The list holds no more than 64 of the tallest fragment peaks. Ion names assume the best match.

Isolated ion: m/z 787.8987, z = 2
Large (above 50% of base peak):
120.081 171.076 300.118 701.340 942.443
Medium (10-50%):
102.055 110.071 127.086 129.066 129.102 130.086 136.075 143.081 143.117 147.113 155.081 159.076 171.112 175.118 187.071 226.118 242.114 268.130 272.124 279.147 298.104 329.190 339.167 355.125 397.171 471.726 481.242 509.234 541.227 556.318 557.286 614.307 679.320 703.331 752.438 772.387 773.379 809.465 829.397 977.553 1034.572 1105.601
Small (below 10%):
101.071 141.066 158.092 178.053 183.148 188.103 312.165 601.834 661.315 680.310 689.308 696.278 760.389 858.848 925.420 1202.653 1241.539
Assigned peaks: {"y1 +R": 175.118, "y6": 556.318, "y8 +PV": 752.438, "y9 +G": 809.465, "y11 +PA": 977.553, "y12 +G": 1034.572, "y13 +A": 1105.601, "y14 +P": 1202.653, "y14++": 601.834, "b2 +GE": 187.071, "b6": 541.227, "y1-NH3": 158.092, "b3-H2O": 298.104, "b4-H2O": 355.125, "a2": 159.076, "immonium E": 102.055}
Suggested sequence: GET[Formyl]GPAGPAGPVGPVGAR
Confidence: highly likely
Mods: formylation on T3
Error: -1.3 ppm
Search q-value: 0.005
Protein: Collagen alpha-1(I) chain (COL1A1, P02452)
Protein's organism: Homo sapiens

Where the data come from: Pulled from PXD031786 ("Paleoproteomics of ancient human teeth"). The sample material stems from Homo sapiens. The peptides come from proteins digested with trypsin. Which instrument? Orbitrap Exploris 480.